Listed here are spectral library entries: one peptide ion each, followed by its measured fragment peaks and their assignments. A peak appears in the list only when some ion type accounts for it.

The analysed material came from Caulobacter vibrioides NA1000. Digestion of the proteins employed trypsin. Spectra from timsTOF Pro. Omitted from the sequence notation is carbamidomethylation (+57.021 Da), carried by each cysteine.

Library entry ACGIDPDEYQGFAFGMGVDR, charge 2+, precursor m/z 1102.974
289.096 <3> b3; 374.185 <2> a4; 402.177 <3> b4; 446.169 <2> internal CGID; 446.236 <3> y4; 517.205 <13> b5;
577.275 <3> y5; 634.299 <6> y6; 729.285 <2> b7; 781.369 <4> y7; 840.317 <1> b8-H2O; 852.405 <4> y8;
858.320 <2> b8; 1021.393 <4> b9; 1056.495 <5> y10; 1094.463 <2> precursor-NH3²⁺; 1149.465 <1> b10; 1184.551 <3> y11;
1688.737 <8> y15; 1803.754 <3> y16; 1973.868 <4> y18; 2204.937 <100> precursor
Posterior probability: 0.99